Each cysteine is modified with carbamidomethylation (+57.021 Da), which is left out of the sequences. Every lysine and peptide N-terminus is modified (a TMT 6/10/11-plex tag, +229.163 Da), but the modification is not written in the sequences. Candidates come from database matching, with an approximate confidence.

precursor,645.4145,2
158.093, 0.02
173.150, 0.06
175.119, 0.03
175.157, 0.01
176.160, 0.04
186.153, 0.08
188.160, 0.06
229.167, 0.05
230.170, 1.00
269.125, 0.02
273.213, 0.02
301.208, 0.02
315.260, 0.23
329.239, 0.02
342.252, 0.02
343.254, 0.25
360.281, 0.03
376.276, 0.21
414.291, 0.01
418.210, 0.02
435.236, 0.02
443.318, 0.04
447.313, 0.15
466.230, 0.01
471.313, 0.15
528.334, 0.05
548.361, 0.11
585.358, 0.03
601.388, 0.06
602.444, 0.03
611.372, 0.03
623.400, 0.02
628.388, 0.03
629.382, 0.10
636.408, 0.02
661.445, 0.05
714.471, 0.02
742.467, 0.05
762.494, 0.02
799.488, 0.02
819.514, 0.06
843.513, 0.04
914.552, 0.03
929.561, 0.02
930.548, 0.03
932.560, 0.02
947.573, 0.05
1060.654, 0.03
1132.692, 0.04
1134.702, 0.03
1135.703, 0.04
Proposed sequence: LQGTLTAK, possible; else LQGTITAK, possible
These differ only by I and L, which have the same mass.
Matched peaks (best match):
158.093, 0.02 unassigned
173.150, 0.06 unassigned
175.119, 0.03 unassigned
175.157, 0.01 unassigned
176.160, 0.04 unassigned
186.153, 0.08 unassigned
188.160, 0.06 unassigned
229.167, 0.05 unassigned
230.170, 1.00 tag ion
269.125, 0.02 unassigned
273.213, 0.02 unassigned
301.208, 0.02 unassigned
315.260, 0.23 a1
329.239, 0.02 unassigned
342.252, 0.02 unassigned
343.254, 0.25 b1
360.281, 0.03 unassigned
376.276, 0.21 y1
414.291, 0.01 unassigned
418.210, 0.02 unassigned
435.236, 0.02 unassigned
443.318, 0.04 a2
447.313, 0.15 y2
466.230, 0.01 unassigned
471.313, 0.15 b2
528.334, 0.05 b3
548.361, 0.11 y3
585.358, 0.03 unassigned
601.388, 0.06 a4
602.444, 0.03 unassigned
611.372, 0.03 b4-H2O
623.400, 0.02 unassigned
628.388, 0.03 unassigned
629.382, 0.10 b4
636.408, 0.02 p-H2O++
661.445, 0.05 y4
714.471, 0.02 a5
742.467, 0.05 b5
762.494, 0.02 y5
799.488, 0.02 unassigned
819.514, 0.06 y6
843.513, 0.04 b6
914.552, 0.03 b7
929.561, 0.02 y7-H2O
930.548, 0.03 y7-NH3
932.560, 0.02 unassigned
947.573, 0.05 y7
1060.654, 0.03 unassigned
1132.692, 0.04 unassigned
1134.702, 0.03 unassigned
1135.703, 0.04 unassigned

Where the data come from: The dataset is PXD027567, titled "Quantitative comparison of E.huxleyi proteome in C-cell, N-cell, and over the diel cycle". The biological material was derived from Emiliania huxleyi. For digestion, trypsin was used. Instrument: Q Exactive HF; fragmentation: HCD.